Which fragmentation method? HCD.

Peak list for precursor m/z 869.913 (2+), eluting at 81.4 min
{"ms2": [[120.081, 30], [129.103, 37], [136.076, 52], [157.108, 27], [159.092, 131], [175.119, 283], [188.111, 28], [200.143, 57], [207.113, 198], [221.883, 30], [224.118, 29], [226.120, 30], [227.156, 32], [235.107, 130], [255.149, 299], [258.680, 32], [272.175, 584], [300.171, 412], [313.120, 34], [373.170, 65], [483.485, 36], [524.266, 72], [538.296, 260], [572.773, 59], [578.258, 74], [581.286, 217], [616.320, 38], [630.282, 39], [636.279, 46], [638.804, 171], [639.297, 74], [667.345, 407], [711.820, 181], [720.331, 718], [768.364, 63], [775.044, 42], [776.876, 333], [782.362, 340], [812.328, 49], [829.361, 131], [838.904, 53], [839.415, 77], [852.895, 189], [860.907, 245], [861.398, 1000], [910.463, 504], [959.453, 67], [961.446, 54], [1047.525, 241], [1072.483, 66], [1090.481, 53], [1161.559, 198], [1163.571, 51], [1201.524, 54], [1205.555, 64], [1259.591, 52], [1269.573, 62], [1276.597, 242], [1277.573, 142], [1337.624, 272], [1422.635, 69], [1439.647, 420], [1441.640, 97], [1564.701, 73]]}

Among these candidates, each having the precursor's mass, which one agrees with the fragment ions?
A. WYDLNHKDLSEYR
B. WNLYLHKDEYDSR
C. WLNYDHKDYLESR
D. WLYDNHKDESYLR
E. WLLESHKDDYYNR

D
Per candidate, the matched b and y ions number 13 for A, 3 for B, 13 for C, 20 for D and 6 for E.

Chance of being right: 99%
Annotated peaks: immonium Y (136.076); y1-18 (157.108); immonium W (159.092); y1 (175.119); a2 (272.175); b2 (300.171); internal KDE (373.170); y8^2 (524.266); y4 (538.296); y9-17^2 (572.773); b4 (578.258); y9^2 (581.286); y10-17^2 (630.282); b10-17^2 (636.279); y10^2 (638.804); y5 (667.345); y11-17^2 (711.820); y11^2 (720.331); y12-17^2 (768.364); y12^2 (776.876); y6 (782.362); b6-17 (812.328); b6 (829.361); prec-18^2 (860.907); prec-17^2 (861.398); y7 (910.463); y8 (1047.525); b8 (1072.483); y9 (1161.559); b9 (1201.524); y10 (1276.597); y11-17 (1422.635); y11 (1439.647); b12 (1564.701)